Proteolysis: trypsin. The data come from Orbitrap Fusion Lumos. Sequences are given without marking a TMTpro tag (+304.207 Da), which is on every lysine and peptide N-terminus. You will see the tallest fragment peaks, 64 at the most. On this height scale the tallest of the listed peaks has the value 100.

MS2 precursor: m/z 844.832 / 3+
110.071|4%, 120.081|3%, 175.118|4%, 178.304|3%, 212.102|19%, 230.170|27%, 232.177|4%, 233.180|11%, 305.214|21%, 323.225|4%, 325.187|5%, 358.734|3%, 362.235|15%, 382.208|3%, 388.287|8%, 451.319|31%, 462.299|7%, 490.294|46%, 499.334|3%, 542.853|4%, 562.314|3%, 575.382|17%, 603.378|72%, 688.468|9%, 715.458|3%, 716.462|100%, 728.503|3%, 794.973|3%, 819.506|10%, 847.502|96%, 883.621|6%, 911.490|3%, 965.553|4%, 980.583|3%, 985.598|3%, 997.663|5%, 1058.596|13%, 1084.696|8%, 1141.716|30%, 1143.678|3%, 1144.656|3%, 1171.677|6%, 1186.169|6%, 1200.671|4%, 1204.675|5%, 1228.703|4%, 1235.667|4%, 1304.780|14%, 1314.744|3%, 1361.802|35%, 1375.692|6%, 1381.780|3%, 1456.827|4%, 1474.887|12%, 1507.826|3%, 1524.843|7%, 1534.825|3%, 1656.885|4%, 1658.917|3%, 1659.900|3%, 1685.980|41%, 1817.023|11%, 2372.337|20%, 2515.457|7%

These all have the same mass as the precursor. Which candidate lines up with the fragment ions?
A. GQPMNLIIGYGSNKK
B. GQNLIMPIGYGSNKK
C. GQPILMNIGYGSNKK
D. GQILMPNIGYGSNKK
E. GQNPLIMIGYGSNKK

Result: D, GQILMPNIGYGSNKK. Per candidate, the matched b and y ions number 15 for A, 15 for B, 16 for C, 22 for D and 15 for E.

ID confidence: very strong, 99%
Fragment matches: 451.319: y1 | 883.621: y2 | 997.663: y3 | 499.334: y3 2+ | 1084.696: y4 | 542.853: y4 2+ | 1141.716: y5 | 1304.780: y6 | 1361.802: y7 | 1474.887: y8 | 794.973: y9 2+ | 1685.980: y10 | 1817.023: y11 | 965.553: y12 2+ | 362.235: b1 | 490.294: b2 | 603.378: b3 | 716.462: b4 | 847.502: b5 | 1058.596: b7 | 1171.677: b8 | 1228.703: b9 | 462.299: a2 | 575.382: a3 | 688.468: a4 | 819.506: a5 | 212.102: internal PN | 325.187: internal PNI | 382.208: internal PNIG | 305.214: cleaved tag